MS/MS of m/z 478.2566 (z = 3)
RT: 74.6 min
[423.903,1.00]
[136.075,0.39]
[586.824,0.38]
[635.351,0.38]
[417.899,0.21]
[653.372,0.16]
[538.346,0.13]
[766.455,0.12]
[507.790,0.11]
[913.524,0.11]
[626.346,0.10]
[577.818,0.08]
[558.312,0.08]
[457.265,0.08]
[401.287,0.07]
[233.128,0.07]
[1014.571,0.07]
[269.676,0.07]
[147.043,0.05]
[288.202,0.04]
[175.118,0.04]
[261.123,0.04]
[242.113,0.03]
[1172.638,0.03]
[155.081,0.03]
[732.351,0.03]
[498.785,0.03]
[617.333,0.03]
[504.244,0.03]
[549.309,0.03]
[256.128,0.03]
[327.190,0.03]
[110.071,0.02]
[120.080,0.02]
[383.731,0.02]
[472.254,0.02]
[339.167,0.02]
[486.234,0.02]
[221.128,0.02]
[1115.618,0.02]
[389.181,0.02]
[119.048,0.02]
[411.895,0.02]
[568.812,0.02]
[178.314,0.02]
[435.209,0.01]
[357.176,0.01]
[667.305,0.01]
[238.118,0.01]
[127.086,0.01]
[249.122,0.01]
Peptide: YPGTTFIDHLLR 95%
Formula: C67H101N17O18 | Calculated mass: 1431.7510 Da | Observed mass: 1431.748 Da
Peak labels: [(110.071, "imm. H"), (120.080, "imm. F"), (127.086, "PG-CO internal"), (136.075, "imm. Y"), (155.081, "PG internal"), (175.118, "y1"), (221.128, "TF-CO internal"), (233.128, "a2"), (238.118, "PGT-H2O internal"), (249.122, "TF internal"), (256.128, "PGT internal"), (261.123, "b2"), (269.676, "y4++"), (288.202, "y2"), (327.190, "y5++"), (357.176, "PGTT internal"), (383.731, "y6++"), (401.287, "y3"), (423.903, "y11+++"), (457.265, "y7++"), (472.254, "p-H2O+++"), (498.785, "y8-H2O++"), (504.244, "PGTTF internal"), (507.790, "y8++"), (538.346, "y4"), (549.309, "y9-H2O++"), (558.312, "y9++"), (577.818, "y10-H2O++"), (586.824, "y10++"), (617.333, "PGTTFI internal"), (626.346, "y11-H2O++"), (635.351, "y11++"), (653.372, "y5"), (667.305, "b6"), (766.455, "y6"), (913.524, "y7"), (1014.571, "y8"), (1115.618, "y9"), (1172.638, "y10")]

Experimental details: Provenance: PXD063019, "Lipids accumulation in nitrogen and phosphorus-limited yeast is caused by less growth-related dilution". Species listed for the study: Yarrowia lipolytica and Rhodotorula toruloides. Enzyme: trypsin. Peptides were fragmented with HCD.